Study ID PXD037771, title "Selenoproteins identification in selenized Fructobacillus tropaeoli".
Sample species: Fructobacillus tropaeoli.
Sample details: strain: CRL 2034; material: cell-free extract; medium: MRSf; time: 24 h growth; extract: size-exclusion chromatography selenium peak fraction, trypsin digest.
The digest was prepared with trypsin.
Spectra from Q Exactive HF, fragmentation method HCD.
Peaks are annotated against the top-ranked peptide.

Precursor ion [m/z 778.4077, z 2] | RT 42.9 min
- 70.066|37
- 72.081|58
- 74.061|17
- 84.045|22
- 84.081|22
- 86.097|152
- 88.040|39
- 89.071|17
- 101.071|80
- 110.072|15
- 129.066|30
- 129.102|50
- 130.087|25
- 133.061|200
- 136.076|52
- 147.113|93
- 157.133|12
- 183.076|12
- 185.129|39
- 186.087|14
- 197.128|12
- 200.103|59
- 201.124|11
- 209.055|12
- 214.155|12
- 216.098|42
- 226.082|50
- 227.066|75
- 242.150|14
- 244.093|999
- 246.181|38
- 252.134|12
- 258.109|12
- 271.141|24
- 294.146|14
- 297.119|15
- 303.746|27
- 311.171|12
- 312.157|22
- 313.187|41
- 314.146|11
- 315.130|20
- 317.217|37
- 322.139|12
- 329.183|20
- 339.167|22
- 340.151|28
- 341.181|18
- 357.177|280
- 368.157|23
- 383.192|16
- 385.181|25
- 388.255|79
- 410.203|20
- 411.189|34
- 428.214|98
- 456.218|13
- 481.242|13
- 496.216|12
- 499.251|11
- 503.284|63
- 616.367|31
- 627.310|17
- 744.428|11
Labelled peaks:
| m/z | ion |
|---|---|
| 147.113 | y1 |
| 246.181 | y2 |
| 317.217 | y3 |
| 388.255 | y4 |
| 244.093 | b2 |
| 357.177 | b3 |
| 129.102 | y1-18 |
| 130.087 | y1-17 |
| 226.082 | b2-18 |
| 227.066 | b2-17 |
| 339.167 | b3-18 |
| 340.151 | b3-17 |
| 88.040 | a1 |
| 216.098 | a2 |
| 329.183 | a3 |
| 157.133 | int(IA-28) |
| 185.129 | int(IA) |
| 186.087 | int(AN) |
| 200.103 | int(QA) |
| 214.155 | int(QI-28) |
| 242.150 | int(QI) |
| 297.119 | int(NAE-18) |
| 313.187 | int(AAAV) |
| 314.146 | int(NQA) |
| 315.130 | int(NAE) |
| 385.181 | int(QANA) |
| 428.214 | int(NAEI) |
| 72.081 | Imm-V |
| 84.045 | Imm-E-18 |
| 84.081 | Imm-K-17 |
| 86.097 | Imm-L/I |
| 101.071 | Imm-Q |
Proposed peptide: DQINQANAEIAAAVK
Chance of being right: 0.90
Calculated mass: 1554.8002 Da
Bonds covered: 6 of 14
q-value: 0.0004
Protein match: Exopolysaccharide export protein/domain GumC/Wzc1 (GumC) (R53137_KAKDMLNK_00104, A0ABN9YNG7)
Protein positions: 3733-3747